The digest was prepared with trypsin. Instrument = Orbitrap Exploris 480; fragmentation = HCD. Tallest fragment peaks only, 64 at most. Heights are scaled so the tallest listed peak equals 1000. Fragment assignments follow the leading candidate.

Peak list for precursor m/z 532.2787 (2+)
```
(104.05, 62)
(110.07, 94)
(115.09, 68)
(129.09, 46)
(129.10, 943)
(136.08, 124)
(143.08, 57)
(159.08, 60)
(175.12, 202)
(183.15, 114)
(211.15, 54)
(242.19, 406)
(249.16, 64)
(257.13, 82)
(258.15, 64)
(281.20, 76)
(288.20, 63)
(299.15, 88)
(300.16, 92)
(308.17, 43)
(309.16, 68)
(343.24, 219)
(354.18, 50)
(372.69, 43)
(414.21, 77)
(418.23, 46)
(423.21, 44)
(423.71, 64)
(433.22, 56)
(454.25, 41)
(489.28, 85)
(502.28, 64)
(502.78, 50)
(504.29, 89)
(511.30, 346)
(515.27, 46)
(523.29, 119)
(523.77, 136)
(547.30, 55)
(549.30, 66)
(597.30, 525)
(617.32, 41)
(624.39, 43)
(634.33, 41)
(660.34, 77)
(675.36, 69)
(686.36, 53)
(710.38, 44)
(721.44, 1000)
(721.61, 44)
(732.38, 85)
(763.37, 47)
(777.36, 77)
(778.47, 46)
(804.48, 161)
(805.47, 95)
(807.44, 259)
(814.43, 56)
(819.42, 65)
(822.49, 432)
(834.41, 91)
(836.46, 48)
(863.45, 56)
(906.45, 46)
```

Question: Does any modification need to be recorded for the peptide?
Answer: No, nothing to report.

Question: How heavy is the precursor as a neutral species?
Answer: By the relation M = (m/z − 1.00728) × 2, M is 1062.543 Da.

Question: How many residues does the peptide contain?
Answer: It contains 10 residues.

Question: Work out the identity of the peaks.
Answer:
  175.12 y1
  597.30 y5
  299.15 y5++
  710.38 y6
  807.44 y7
  143.08 b2
  257.13 b3
  354.18 b4
  115.09 a2
  104.05 M immonium
  110.07 H immonium

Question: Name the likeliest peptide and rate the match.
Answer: AANPIPGMHR (98%)

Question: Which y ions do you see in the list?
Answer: y1, y5, y6 and y7.